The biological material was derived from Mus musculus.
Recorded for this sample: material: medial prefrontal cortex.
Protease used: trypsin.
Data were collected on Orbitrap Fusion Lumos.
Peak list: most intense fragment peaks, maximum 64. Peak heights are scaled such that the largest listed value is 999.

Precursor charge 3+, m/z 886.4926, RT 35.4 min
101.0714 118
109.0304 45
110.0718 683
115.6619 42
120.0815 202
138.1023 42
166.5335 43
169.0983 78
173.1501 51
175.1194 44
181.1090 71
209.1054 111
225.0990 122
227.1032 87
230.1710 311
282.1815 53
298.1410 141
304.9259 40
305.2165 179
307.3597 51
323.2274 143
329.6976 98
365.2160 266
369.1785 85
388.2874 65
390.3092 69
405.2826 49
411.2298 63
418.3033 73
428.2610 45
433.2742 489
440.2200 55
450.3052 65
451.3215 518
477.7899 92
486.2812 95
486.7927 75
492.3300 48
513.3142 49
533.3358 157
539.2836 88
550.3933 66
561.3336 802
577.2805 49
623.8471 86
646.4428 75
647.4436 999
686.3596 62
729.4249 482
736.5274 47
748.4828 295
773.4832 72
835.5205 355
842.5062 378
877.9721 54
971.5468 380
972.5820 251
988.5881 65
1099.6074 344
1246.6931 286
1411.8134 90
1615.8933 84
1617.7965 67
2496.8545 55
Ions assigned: 101.0714: Imm-Q; 110.0718: Imm-H; 120.0815: Imm-F; 169.0983: internal PA; 181.1090: internal AH-CO; 209.1054: internal AH; 225.0990: internal HS; 227.1032: internal PE; 282.1815: internal PAL; 298.1410: internal PEA; 305.2165: intact tag; 369.1785: internal PEAA; 405.2826: a1; 433.2742: b1; 451.3215: y1; 477.7899: y6-H2O^2; 486.7927: y6^2; 513.3142: y7-H2O^2; 533.3358: a2; 539.2836: internal PALEQ; 550.3933: y2; 561.3336: b2; 647.4436: y3; 729.4249: b4; 748.4828: y4; 835.5205: y5; 842.5062: b5; 971.5468: b6; 972.5820: y6; 1099.6074: b7; 1246.6931: b8
Interpretation: (+304.21)-QQPALEQFPEAAAHSTPVK(+304.21), firm, 99%
Modifications: a TMTpro tag on the N-terminus and a TMTpro tag on K19
Molecular formula: C107[13C]14H191N27[15N]4O35
Theoretical neutral mass: 2656.4470 Da
Error: +3.4 ppm
Cleavages seen: 13 of 18
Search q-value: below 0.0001
Observed mass: 2656.456 Da
Residues whose order the peaks leave open: P3-A4, P9-A13